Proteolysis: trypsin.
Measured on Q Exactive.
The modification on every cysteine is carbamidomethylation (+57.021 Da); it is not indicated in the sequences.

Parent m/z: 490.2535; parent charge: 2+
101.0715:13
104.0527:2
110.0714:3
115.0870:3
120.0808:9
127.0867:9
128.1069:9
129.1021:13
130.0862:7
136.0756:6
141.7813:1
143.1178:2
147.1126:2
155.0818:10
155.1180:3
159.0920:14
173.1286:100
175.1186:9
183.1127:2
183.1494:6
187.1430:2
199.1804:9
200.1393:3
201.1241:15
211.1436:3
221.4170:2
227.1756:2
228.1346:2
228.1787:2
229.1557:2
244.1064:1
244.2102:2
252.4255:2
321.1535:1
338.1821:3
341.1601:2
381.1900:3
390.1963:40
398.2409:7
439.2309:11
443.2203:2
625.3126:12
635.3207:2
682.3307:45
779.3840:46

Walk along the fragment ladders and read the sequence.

A precursor at m/z 490.2535 with charge 2+ means a neutral mass of 978.492 Da.

y ladder, starting at 19.018 for water plus a proton, read from the C-terminus:
y1 175.1186: +156.1008 = R
y2 338.1821: +163.0635 = Y
y3 439.2309: +101.0488 = T
y4 625.3126: +186.0817 = W
y5 682.3307: +57.0181 = G
y6 779.3840: +97.0533 = P
Gap between the last y ion and the whole peptide (MH+): 200.12 = a gap that may be L/I + S, or T + V (this step gives no order)

So far the sequence reads (200.12 Da)PGWTYR, with masses in place of the unread parts.

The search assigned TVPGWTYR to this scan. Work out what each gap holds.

200.12 Da is TV, whose residues add up to 200.116.
Calculated mass 978.492 Da; observed 978.492 Da.

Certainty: 0.99
Fragment matches:
127.0867 internal PG-CO
136.0756 Y immonium
155.0818 internal PG
159.0920 W immonium
173.1286 a2
175.1186 y1
183.1127 b2-H2O
201.1241 b2
244.1064 internal GW
321.1535 y2-NH3
338.1821 y2
341.1601 internal PGW
381.1900 y6-H2O 2+
390.1963 y6 2+
439.2309 y3
625.3126 y4
682.3307 y5
779.3840 y6